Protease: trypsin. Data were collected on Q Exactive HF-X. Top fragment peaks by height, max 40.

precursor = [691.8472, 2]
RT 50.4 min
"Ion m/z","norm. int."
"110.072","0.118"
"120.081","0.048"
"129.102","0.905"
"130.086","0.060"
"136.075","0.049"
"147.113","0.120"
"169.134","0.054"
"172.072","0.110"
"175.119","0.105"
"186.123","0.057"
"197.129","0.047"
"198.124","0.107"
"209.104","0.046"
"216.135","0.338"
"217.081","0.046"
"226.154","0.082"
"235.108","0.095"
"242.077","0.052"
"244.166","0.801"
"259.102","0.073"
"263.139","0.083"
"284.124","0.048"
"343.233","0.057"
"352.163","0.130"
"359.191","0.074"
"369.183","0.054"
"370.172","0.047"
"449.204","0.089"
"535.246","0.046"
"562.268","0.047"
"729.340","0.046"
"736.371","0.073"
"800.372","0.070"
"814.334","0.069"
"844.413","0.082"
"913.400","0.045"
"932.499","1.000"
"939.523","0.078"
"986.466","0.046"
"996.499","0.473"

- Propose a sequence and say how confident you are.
  GNSKPVAFM[+15.9949]PYR, 99%

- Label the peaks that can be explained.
  immonium F at 120.08; immonium Y at 136.08; b_2 at 172.07; y_1 at 175.12; b_3-NH3 at 242.08; b_3 at 259.10; b_4-H2O at 369.18; b_4-NH3 at 370.17; y_5 at 729.34; y_6 at 800.37; y_8-CH4SO at 932.50; y_8 at 996.50

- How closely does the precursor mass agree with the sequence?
  Theoretical m/z = 691.8479, thus error = -1.0 ppm.

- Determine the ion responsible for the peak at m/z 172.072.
  The peak at m/z 172.072 is the ion b_2, which here means the first 2 residues (GN), charge 1+.

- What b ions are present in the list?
  b2 and b3.

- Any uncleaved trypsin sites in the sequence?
  No.